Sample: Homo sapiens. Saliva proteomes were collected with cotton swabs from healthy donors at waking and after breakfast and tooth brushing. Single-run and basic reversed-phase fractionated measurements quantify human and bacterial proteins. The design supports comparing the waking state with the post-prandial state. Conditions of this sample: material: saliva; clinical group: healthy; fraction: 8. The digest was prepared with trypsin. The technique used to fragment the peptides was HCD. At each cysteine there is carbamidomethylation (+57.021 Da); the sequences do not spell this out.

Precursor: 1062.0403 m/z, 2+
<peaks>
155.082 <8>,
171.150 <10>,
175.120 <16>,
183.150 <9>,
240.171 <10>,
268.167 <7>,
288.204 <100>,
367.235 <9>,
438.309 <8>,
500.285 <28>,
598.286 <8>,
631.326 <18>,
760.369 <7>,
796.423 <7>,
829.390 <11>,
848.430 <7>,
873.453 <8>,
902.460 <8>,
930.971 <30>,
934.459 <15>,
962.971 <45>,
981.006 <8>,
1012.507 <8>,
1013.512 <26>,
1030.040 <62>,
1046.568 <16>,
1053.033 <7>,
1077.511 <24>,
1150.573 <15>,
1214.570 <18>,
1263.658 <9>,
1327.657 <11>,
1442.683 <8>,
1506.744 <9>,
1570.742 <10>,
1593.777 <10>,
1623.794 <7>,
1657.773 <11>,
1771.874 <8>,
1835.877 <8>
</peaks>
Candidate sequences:
- VVGPISGADLHGM[Oxidation]LEMPDLR: 0.99
Molecular formula: C91H151N25O29S2
Precursor mass error: +5.2 ppm
Protein's organism: Homo sapiens
Measured neutral mass: 2122.066 Da
Order not shown by the fragments: P4-I5, G7-A8, G12-M13, P17-D18
Ion assignments:
- y1, 175.120
- y2, 288.204
- y4, 500.285
- y5, 631.326
- y6, 760.369
- y7, 873.453
- y9, 1077.511
- y10, 1214.570
- y11, 1327.657
- y12, 1442.683
- y14, 1570.742
- y15, 1657.773
- y15++, 829.390
- y17++, 934.459
- y18++, 962.971
- y19++, 1012.507
- b9, 796.423
- b11, 1046.568
- b16, 1623.794
- b18, 1835.877
- y9-CH4SO, 1013.512
- y10-CH4SO, 1150.573
- y11-CH4SO, 1263.658
- y14-CH4SO, 1506.744
- y15-CH4SO, 1593.777
- y17-CH4SO++, 902.460
- y18-CH4SO++, 930.971
- b18-CH4SO, 1771.874
- a2, 171.150
- parent-CH4SO++, 1030.040
- parent-H2O++, 1053.033
- int GP, 155.082
- int GPI, 268.167
- int VGPI, 367.235